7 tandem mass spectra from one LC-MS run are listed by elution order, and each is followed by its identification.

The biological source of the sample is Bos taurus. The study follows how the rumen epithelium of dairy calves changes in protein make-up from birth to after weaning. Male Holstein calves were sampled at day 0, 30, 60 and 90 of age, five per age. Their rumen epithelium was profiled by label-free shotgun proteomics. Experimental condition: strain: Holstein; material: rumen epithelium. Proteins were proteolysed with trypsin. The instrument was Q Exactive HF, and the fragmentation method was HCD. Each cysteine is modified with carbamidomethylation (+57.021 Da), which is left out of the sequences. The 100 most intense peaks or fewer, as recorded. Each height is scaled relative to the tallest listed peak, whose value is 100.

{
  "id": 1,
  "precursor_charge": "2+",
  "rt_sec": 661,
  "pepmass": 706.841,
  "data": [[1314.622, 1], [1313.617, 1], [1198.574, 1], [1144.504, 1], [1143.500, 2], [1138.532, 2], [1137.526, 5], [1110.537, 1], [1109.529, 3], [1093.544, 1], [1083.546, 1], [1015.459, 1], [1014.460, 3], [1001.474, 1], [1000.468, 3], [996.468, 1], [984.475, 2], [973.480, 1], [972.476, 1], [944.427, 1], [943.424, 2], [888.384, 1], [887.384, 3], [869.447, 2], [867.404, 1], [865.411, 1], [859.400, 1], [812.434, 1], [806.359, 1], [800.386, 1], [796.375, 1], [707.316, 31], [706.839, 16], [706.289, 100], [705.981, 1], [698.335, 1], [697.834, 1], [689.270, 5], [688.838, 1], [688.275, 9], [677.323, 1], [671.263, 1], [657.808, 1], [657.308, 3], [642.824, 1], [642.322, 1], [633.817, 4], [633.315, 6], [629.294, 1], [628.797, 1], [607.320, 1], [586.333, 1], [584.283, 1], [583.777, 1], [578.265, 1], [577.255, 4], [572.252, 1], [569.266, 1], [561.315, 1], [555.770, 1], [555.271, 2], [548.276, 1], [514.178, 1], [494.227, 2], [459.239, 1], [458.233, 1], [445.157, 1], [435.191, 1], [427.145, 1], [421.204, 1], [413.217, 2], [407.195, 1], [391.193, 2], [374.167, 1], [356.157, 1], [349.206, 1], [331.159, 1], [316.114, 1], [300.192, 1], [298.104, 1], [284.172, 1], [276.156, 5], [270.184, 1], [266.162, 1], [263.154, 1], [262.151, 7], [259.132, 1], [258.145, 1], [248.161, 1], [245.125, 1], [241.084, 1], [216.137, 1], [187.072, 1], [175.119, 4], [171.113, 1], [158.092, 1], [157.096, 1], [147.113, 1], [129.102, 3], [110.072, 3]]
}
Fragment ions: 276.156 is y2 +KE; 413.217 is y3 +H; 677.323 is y5 +E(na)I; 806.359 is y6 +E; 943.424 is y7 +H; 1014.460 is y8 +A; 1143.500 is y9 +E; 572.252 is y9^2; 628.797 is y10^2 +L; 1313.617 is y11 +G; 657.308 is y11^2; 157.096 is b2 +VG; 270.184 is b3 +L; 607.320 is b6 +EAH; 887.384 is b8 +EE(na); 1000.468 is b9 +I; 1137.526 is b10 +H; 569.266 is b10^2; 633.315 is b11^2 +K; 258.145 is y2-18; 259.132 is y2-17; 435.191 is b8-18^2; 129.102 is a2; 972.476 is a9; 1109.529 is a10; 697.834 is precursor-18^2; 706.839 is precursor^2; 171.113 is internal GL; 266.162 is internal HK; 110.072 is H immonium; 629.294 is y10^2+i; 633.817 is b11^2+i; 657.808 is y11^2+i; 698.335 is precursor-18^2+i; 888.384 is b8+i; 944.427 is y7+i; 973.480 is a9+i; 1001.474 is b9+i; 1015.459 is y8+i; 1110.537 is a10+i; 1138.532 is b10+i; 1144.504 is y9+i; 1314.622 is y11+i
Peptide: VGLEAHEEIHKE plus a sodium ion in place of a proton (+21.982 Da), site not determined
How sure: fairly confident
Organism: Bos taurus

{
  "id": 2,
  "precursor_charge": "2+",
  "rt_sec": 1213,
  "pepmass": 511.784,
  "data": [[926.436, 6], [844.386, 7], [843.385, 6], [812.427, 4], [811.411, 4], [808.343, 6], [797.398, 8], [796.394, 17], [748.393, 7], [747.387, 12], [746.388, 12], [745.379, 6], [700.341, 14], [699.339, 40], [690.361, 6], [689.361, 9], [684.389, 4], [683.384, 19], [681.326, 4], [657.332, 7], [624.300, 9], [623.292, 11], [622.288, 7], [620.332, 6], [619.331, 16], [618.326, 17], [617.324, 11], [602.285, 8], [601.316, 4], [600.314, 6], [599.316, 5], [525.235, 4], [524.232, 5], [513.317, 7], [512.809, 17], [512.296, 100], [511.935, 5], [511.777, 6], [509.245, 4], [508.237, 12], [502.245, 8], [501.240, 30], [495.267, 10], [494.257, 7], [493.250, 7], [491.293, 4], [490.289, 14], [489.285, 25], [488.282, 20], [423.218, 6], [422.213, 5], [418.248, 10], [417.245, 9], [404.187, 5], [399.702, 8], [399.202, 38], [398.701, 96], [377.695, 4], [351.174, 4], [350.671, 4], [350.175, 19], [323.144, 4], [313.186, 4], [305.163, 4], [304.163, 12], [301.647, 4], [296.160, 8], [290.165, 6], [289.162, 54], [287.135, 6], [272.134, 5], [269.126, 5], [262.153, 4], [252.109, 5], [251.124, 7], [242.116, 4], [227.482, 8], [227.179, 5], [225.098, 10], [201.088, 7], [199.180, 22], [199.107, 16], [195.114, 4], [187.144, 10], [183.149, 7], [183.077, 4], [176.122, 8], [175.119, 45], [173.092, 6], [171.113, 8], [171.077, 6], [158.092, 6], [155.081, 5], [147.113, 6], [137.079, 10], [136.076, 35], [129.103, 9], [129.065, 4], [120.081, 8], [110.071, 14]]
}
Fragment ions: 175.119 is y1 +R; 289.162 is y2 +N; 404.187 is y3 +N(deam); 501.240 is y4 +P; 251.124 is y4^2; 602.285 is y5 +T; 301.647 is y5^2; 699.339 is y6 +P; 350.175 is y6^2; 796.394 is y7 +P; 398.701 is y7^2; 227.179 is b2 +LL; 158.092 is y1-17; 272.134 is y2-17; 681.326 is y6-18; 199.180 is a2; 296.160 is internal PPT; 508.237 is internal PPTPN(deam); 176.122 is y1+i; 290.165 is y2+i; 399.202 is y7^2+i; 399.702 is y7^2+2i; 502.245 is y4+i; 509.245 is internal PPTPN(deam)+i; 700.341 is y6+i; 797.398 is y7+i
Peptide: LLPPTPN(deam)NR
How sure: confident
Modified residues: deamidation on N7 | Theoretical neutral mass: 1021.5556 Da | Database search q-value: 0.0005 | Organism: Bos taurus

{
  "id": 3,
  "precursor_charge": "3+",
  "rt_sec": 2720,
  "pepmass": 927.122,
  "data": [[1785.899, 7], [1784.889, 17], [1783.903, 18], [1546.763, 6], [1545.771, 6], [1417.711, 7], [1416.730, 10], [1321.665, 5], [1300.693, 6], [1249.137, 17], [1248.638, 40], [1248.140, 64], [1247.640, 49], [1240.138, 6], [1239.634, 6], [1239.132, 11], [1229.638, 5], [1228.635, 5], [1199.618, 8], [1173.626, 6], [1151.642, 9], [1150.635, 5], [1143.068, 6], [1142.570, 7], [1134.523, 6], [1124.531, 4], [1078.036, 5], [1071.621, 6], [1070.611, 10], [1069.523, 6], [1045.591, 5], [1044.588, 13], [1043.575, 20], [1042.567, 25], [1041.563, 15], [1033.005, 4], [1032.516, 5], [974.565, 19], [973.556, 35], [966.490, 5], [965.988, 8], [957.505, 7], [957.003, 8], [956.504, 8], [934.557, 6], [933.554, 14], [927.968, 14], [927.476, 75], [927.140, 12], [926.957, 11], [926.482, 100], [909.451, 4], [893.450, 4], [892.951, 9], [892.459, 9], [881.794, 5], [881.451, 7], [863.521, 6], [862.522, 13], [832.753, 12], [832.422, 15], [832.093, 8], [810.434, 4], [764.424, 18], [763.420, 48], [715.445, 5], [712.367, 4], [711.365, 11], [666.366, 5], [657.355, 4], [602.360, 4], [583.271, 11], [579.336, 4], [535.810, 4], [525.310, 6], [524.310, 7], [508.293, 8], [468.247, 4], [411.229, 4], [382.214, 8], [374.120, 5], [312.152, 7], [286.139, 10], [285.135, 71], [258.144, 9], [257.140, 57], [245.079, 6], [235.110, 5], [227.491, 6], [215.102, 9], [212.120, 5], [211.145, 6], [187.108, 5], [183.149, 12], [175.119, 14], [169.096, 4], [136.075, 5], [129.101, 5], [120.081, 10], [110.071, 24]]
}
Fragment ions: 175.119 is y1 +R; 602.360 is y5; 715.445 is y6 +I; 862.522 is y7 +F; 933.554 is y8 +A; 1070.611 is y9 +H; 535.810 is y9^2; 1300.693 is y11 +TE; 1783.903 is y15; 892.459 is y15^2; 956.504 is y16^2 +K; 1078.036 is y18^2 +QD; 1142.570 is y19^2 +E; 1247.640 is y21^2 +PL; 832.093 is y21^3; 285.135 is b2 +HF; 1069.523 is y18-17^2; 1239.132 is y21-17^2; 257.140 is a2; 183.149 is internal PL-28; 211.145 is internal PL; 468.247 is internal PLEQ; 583.271 is internal PLEQD; 711.365 is internal PLEQDK; 110.071 is H immonium; 120.081 is F immonium; 258.144 is a2+i; 286.139 is b2+i; 712.367 is internal PLEQDK+i; 832.422 is y21^3+i; 832.753 is y21^3+2i; 863.521 is y7+i; 934.557 is y8+i; 957.003 is y16^2+i; 957.505 is y16^2+2i; 1071.621 is y9+i; 1143.068 is y19^2+i; 1239.634 is y21-17^2+i; 1240.138 is y21-17^2+2i; 1248.140 is y21^2+i; 1248.638 is y21^2+2i; 1249.137 is y21^2+3i
Peptide: HFPLEQDKPEEQTEHAFINVLTR at M+1
How sure: fairly confident
Modified residues: none | Theoretical neutral mass: 2777.3773 Da | Organism: Bos taurus

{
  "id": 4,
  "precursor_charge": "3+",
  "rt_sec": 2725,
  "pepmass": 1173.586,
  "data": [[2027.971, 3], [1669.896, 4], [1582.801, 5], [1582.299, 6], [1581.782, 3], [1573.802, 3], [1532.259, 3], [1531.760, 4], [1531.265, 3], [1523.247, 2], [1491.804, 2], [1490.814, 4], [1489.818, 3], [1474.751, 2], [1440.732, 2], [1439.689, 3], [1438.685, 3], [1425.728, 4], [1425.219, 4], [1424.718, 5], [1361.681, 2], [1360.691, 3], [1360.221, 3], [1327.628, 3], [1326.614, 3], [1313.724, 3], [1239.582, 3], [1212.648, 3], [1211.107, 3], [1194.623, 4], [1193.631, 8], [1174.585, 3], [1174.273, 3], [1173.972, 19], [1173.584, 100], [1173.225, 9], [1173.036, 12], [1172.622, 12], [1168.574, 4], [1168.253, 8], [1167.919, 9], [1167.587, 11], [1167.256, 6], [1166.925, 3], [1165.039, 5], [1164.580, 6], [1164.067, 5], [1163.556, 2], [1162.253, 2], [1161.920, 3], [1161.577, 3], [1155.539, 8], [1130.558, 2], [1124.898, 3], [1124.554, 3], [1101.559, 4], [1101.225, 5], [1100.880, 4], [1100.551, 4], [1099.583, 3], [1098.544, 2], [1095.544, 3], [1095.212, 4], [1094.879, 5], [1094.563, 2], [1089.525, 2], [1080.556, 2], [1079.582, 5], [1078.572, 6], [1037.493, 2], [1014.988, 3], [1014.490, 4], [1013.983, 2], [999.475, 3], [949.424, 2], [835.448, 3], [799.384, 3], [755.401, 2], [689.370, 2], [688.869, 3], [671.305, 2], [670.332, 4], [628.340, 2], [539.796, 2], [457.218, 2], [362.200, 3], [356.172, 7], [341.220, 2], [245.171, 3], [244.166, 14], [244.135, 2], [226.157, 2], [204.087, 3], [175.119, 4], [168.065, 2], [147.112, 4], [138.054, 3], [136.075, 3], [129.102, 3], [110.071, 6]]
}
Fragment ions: 147.112 is y1 +K; 362.200 is y3 +TN; 1099.583 is y9; 1313.724 is y11 +TL; 1669.896 is y15; 835.448 is y15^2; 1089.525 is y19^2; 1424.718 is y25^2; 1531.265 is y27^2 +NV; 1581.782 is y28^2 +T; 1100.551 is y29^3 +H; 356.172 is b3 +FAH; 457.218 is b4 +T; 670.332 is b6 +NV; 799.384 is b7 +E; 999.475 is b9 +SL; 1098.544 is b10 +V; 129.102 is y1-18; 1080.556 is b10-18; 1167.256 is precursor-18^3; 110.071 is H immonium; 136.075 is Y immonium; 1100.880 is y29^3+i; 1167.587 is precursor-18^3+i; 1167.919 is precursor-18^3+2i; 1168.253 is precursor-18^3+3i; 1425.219 is y25^2+i; 1425.728 is y25^2+2i; 1531.760 is y27^2+i; 1532.259 is y27^2+2i
Peptide: FAHTNVESLVNKYDDDGEGITLFRPSHLTNK at M+1
How sure: confident
Modified residues: none | Theoretical neutral mass: 3516.7274 Da | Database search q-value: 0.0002 | Organism: Bos taurus

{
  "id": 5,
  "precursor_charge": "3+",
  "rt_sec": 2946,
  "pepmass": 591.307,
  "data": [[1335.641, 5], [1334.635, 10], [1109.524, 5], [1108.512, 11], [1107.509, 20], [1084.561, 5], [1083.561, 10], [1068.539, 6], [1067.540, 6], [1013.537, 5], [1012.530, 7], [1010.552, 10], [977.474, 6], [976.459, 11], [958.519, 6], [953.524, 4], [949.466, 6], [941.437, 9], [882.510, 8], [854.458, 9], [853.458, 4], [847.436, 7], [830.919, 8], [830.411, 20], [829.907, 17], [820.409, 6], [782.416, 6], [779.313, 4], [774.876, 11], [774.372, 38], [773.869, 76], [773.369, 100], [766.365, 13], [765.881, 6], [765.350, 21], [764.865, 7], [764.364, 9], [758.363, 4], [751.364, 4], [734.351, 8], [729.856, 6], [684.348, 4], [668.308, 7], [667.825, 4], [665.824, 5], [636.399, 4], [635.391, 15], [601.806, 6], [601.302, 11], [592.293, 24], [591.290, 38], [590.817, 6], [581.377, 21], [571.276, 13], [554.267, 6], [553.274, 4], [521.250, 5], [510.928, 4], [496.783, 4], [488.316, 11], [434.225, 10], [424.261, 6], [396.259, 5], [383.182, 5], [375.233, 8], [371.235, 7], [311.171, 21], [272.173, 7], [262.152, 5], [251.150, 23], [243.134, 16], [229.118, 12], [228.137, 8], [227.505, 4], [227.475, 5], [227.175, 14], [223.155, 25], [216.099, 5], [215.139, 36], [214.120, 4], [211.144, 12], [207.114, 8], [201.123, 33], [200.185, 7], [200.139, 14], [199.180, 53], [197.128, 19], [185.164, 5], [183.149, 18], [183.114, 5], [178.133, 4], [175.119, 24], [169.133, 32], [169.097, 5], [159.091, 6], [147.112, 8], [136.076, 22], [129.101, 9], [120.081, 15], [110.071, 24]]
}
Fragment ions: 175.119 is y1 +R; 262.152 is y2 +S; 375.233 is y3 +L; 488.316 is y4 +L; 635.391 is y5 +F; 853.458 is y7 +SM; 665.824 is y12^2; 729.856 is y13^2 +Q; 773.369 is y14^2 +S; 829.907 is y15^2 +I; 227.175 is b2 +II; 764.364 is y14-18^2; 424.261 is b4-18; 199.180 is a2; 120.081 is F immonium; 200.185 is a2+i; 636.399 is y5+i; 764.865 is y14-18^2+i; 773.869 is y14^2+i; 774.372 is y14^2+2i; 774.876 is y14^2+3i; 830.411 is y15^2+i; 830.919 is y15^2+2i
Peptide: IISQEPAGTSMFLLSR and a sodium ion in place of a proton (+21.982 Da), position not fixed by the fragments
How sure: fairly confident
Organism: Bos taurus

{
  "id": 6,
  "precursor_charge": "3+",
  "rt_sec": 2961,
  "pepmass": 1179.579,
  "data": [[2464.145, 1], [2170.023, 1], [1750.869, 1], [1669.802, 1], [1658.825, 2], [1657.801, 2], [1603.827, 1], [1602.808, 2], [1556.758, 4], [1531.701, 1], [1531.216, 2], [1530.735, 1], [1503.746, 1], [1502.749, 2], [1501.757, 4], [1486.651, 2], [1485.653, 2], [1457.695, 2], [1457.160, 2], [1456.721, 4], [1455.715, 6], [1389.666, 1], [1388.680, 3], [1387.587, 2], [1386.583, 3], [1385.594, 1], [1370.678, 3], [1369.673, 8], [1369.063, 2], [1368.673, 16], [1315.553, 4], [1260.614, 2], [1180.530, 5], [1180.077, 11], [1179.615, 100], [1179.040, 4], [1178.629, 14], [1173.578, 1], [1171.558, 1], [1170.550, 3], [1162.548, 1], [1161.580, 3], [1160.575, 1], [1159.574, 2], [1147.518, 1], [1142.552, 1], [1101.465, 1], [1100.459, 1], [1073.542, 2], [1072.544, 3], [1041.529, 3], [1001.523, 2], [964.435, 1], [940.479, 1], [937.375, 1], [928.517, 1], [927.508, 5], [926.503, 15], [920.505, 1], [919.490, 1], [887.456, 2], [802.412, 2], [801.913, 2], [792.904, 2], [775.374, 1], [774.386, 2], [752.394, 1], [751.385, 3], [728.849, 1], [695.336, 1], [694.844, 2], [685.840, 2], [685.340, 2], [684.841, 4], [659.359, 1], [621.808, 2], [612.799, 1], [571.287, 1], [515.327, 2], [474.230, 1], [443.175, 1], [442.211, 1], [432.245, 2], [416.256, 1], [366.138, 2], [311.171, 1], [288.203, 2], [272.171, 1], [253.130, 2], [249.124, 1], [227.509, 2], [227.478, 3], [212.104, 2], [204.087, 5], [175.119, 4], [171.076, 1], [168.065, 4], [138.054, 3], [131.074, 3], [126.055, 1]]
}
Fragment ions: 175.119 is y1 +R; 288.203 is y2 +L; 416.256 is y3 +Q; 515.327 is y4 +V; 926.503 is y8; 1041.529 is y9 +D; 1170.550 is y10 +E; 1368.673 is y12 +PT; 684.841 is y12^2; 1455.715 is y13 +S; 1556.758 is y14 +T; 1657.801 is y15 +T; 2464.145 is y22; 659.359 is b7; 774.386 is b8 +D; 887.456 is b9 +L; 1001.523 is b11 +GG; 1072.544 is b12 +A; 1159.574 is b13 +S; 1260.614 is b14 +T; 1388.680 is b15 +Q; 694.844 is b15^2; 1501.757 is b16 +I; 751.385 is b16^2; 1602.808 is b17 +T; 801.913 is b17^2; 1389.666 is b28^2; 1531.216 is y29-18^2; 1142.552 is b13-17; 571.287 is b13-18^2; 621.808 is b14-18^2; 792.904 is b17-18^2; 1173.578 is precursor-17^3; 249.124 is internal TF; 443.175 is internal PTED; 685.340 is y12^2+i; 685.840 is y12^2+2i; 802.412 is b17^2+i; 927.508 is y8+i; 928.517 is y8+2i; 1073.542 is b12+i; 1160.575 is b13+i; 1171.558 is y10+i; 1369.673 is y12+i; 1370.678 is y12+2i; 1456.721 is y13+i; 1502.749 is b16+i; 1503.746 is b16+2i
Peptide: KGTLGAMDLGGASTQITFETTSPTEDPANEVQLR at M+1
How sure: confident
Modified residues: none | Theoretical neutral mass: 3534.7148 Da | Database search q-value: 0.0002 | Organism: Bos taurus

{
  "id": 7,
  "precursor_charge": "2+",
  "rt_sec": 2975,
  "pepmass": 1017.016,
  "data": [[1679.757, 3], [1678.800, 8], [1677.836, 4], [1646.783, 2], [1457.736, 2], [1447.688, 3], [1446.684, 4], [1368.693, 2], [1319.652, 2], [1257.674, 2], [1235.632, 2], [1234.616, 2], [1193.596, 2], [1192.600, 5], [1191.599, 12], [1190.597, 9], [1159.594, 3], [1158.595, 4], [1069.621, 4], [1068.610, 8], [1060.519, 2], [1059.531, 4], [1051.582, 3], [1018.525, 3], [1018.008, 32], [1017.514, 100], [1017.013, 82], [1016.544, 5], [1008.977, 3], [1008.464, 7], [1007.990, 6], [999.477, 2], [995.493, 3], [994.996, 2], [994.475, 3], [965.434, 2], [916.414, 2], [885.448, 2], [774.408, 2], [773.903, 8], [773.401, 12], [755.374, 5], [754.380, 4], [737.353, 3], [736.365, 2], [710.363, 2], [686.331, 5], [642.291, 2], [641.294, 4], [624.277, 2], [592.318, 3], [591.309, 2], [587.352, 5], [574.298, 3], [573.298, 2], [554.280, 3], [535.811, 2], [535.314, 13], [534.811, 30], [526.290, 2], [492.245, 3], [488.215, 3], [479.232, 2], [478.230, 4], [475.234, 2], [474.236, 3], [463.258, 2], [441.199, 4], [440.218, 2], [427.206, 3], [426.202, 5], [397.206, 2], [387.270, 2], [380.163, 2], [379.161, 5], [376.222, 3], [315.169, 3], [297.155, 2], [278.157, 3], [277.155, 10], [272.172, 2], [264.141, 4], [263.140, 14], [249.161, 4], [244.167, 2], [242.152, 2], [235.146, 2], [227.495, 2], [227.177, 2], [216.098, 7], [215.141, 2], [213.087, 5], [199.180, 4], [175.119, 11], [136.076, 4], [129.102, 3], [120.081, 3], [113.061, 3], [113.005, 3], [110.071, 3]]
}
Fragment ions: 175.119 is y1 +R; 387.270 is y3 +VL; 587.352 is y5 +AE; 1068.610 is y9; 534.811 is y9^2; 592.318 is y10^2 +D; 773.401 is y14^2; 965.434 is b10; 1446.684 is b14; 1646.783 is b16 +AE; 1051.582 is y9-17; 526.290 is y9-17^2; 1457.736 is y13-17; 244.167 is a3; 1017.013 is precursor^2; 216.098 is internal ASG; 120.081 is F immonium; 535.314 is y9^2+i; 535.811 is y9^2+2i; 773.903 is y14^2+i; 774.408 is y14^2+2i; 1017.514 is precursor^2+i; 1018.008 is precursor^2+2i; 1069.621 is y9+i; 1447.688 is b14+i
Peptide: GTITDASGFDPLRDAEVLR
How sure: fairly confident
Modified residues: none | Theoretical neutral mass: 2032.0225 Da